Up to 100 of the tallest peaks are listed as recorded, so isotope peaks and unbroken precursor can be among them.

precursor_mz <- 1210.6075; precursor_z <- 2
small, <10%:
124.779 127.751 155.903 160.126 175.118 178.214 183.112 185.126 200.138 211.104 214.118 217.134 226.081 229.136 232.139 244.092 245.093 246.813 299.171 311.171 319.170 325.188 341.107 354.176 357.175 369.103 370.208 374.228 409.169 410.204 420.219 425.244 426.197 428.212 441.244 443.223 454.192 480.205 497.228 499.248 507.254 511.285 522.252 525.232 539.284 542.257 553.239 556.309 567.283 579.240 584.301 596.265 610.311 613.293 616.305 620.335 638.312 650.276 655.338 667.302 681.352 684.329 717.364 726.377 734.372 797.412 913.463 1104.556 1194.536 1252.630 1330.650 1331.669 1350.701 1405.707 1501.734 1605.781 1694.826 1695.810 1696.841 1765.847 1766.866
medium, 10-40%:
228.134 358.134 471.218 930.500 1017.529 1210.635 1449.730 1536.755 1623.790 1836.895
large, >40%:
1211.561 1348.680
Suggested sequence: INENIAAASSTPFSSPVNLSTSGR (0.99)
Modifications: none; Molecular formula: C102H166N30O38; Mass error: +1.0 ppm; Matched intensity: 59%; Bond coverage: 20 of 23; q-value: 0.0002; Residues whose order the peaks leave open: I1-N2, P12-F13, P16-V17
Fragment annotation:
  175.118 y_1
  232.139 y_2
  319.170 y_3
  420.219 y_4
  507.254 y_5
  620.335 y_6
  734.372 y_7
  930.500 y_9
  1017.529 y_10
  1104.556 y_11
  1348.680 y_13
  1449.730 y_14
  1536.755 y_15
  1623.790 y_16
  1694.826 y_17
  1765.847 y_18
  1836.895 y_19
  228.134 b_2
  357.175 b_3
  471.218 b_4
  584.301 b_5
  655.338 b_6
  726.377 b_7
  797.412 b_8
  913.463 y_9-NH3
  1331.669 y_13-NH3
  1605.781 y_16-H2O
  211.104 b_2-NH3
  454.192 b_4-NH3
  567.283 b_5-NH3
  638.312 b_6-NH3
  200.138 a_2
  443.223 a_4
  556.309 a_5
  185.126 int(IA)
  214.118 int(VN)
  226.081 int(NE-H2O)
  244.092 int(NE)
  299.171 int(NIA)
  311.171 int(PVN)
  358.134 int(NEN)
  370.208 int(NIAA)
  428.212 int(ENIA)
  511.285 int(PVNLS)
  229.136 b_2 M+1
  245.093 int(NE) M+1

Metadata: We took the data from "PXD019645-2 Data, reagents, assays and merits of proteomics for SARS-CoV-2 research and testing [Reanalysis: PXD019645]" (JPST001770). The digesting enzyme was trypsin. The instrument used was Orbitrap Fusion Lumos.